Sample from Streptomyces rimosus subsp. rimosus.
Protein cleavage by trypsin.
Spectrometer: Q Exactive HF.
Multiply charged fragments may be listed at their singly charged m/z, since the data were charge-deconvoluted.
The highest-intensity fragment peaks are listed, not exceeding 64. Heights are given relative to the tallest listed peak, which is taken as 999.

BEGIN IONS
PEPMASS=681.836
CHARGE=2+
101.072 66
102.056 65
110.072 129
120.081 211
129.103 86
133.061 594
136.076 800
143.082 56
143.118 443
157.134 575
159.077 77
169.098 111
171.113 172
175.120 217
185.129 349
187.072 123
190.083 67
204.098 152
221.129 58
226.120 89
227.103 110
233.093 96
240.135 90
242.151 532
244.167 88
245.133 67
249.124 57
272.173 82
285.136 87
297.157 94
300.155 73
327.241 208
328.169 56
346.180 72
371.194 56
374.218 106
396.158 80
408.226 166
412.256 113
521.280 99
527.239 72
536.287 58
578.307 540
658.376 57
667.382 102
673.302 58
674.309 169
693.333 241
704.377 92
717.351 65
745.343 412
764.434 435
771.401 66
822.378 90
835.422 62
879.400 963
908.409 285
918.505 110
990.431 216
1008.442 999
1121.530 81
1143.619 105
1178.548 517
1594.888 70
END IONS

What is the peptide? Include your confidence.
ALGIEGEDGFAQR
Chance of being right: 99%

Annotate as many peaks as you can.
* 101.072 = imm(Q)
* 102.056 = imm(E)
* 120.081 = imm(F)
* 143.118 = internal-LG-CO
* 157.134 = a2
* 159.077 = internal-EG-CO
* 171.113 = internal-LG
* 175.120 = y1
* 185.129 = b2
* 187.072 = internal-EG
* 242.151 = b3
* 300.155 = internal-GIE
* 374.218 = y3
* 521.280 = y4
* 578.307 = y5
* 693.333 = y6
* 822.378 = y7
* 879.400 = y8
* 990.431 = y9-H2O
* 1008.442 = y9
* 1121.530 = y10
* 1178.548 = y11

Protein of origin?
Alkyl hydroperoxide reductase subunit C (SRIMR7_14270, A0ABY3YZ96), residues 111 to 123.

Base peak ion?
For m/z 1008.442, the assignment is y9: the last 9 residues (EGEDGFAQR), charge 1+.